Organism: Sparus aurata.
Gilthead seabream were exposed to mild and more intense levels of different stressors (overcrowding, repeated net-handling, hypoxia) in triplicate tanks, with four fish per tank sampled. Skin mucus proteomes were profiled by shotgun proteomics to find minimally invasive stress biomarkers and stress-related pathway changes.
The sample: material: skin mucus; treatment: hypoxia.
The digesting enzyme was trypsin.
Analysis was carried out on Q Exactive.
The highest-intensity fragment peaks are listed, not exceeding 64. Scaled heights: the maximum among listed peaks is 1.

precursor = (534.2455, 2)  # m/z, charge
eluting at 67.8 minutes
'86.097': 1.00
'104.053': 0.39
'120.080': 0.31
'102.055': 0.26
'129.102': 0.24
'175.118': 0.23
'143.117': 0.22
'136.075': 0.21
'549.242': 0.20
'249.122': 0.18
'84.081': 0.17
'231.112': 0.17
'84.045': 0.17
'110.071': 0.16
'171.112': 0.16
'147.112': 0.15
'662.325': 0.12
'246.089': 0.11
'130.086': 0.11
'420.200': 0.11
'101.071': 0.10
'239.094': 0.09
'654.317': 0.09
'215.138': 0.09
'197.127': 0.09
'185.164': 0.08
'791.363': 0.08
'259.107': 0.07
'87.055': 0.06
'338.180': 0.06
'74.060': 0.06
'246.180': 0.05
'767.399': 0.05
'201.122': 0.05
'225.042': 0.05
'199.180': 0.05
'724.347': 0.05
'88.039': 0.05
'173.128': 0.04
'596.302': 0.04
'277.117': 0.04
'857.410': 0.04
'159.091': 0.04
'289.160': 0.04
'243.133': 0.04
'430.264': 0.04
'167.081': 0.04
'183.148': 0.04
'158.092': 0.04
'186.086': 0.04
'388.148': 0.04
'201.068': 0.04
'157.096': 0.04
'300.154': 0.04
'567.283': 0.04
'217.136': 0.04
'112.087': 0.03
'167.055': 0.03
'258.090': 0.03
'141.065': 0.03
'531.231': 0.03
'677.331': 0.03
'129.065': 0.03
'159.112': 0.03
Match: EFEIEMNR, probability 0.99
Modifications: none | Mass error: +1.0 ppm | Bond coverage: 6 of 7 | Protein: Upstream binding transcription factor (ubtf, A0A671YQW0) | Location: 347-354
Annotated peaks:
ion	m/z
Imm-L/I	86.097
Imm-M	104.053
Imm-F	120.080
a1	102.055
y1	175.118
y4	549.242
a2	249.122
Imm-E-18	84.045
y5	662.325
MN internal	246.089
y3	420.200
EI-28 internal	215.138
y6	791.363
b2-18	259.107
Imm-N	87.055
b2	277.117
y2	289.160
EI internal	243.133
y1-17	158.092
b3-18	388.148
Imm-R-17	112.087
y4-18	531.231
Likely interfering peptide: GLEISGTFSR (2+, m/z 533.78): b2 171.112, b3 300.154, y5 567.283, y6 654.317, y7 767.399